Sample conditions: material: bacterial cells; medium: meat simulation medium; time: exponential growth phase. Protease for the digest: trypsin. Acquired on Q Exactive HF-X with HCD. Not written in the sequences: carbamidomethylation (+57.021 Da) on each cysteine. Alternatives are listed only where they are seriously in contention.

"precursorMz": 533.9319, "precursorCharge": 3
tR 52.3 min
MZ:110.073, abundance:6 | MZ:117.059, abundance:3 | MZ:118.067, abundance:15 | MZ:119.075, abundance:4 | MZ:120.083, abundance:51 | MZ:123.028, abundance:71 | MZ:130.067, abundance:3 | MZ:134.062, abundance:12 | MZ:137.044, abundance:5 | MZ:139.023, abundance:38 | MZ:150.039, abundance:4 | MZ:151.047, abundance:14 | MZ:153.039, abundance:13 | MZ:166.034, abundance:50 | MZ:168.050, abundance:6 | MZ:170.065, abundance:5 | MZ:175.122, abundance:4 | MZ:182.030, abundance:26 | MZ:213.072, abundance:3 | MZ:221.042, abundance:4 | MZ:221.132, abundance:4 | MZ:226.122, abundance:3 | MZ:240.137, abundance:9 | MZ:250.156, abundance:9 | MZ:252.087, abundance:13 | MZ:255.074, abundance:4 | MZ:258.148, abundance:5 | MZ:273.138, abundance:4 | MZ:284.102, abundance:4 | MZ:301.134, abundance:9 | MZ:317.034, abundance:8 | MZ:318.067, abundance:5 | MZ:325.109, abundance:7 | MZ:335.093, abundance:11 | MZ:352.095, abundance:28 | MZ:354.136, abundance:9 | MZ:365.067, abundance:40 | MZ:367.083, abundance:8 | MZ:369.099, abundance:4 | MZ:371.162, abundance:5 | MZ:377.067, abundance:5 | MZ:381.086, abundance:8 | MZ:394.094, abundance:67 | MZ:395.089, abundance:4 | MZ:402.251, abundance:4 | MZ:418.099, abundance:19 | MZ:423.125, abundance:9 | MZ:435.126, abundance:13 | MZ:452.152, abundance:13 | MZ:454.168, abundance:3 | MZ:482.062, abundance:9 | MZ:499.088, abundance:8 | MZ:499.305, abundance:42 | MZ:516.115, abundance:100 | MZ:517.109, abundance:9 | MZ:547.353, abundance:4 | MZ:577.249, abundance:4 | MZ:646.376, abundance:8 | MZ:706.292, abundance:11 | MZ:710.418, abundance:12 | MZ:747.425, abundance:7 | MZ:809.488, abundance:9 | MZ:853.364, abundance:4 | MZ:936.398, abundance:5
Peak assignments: 175.122 is y1 +R, 402.251 is y3 +QV, 499.305 is y4 +P, 250.156 is y4^2+, 646.376 is y5 +F, 747.425 is y6 +T, 301.134 is b2 +HY, 577.249 is b4 +FE, 706.292 is b5 +E, 853.364 is b6 +F, 936.398 is b7-H2O, 273.138 is a2, 110.073 is imm. H, 120.083 is imm. F
Best match: HYFEEFTFPQVR (confidence 98%)
Share of listed intensity explained: 19% | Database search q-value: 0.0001 | Observed mass: 1598.774 Da
Another precursor seems to contribute: GSIVYSILSK, 2+, precursor 533.82. Ions: 258.148 is b3, 547.353 is y5, 710.418 is y6, 809.488 is y7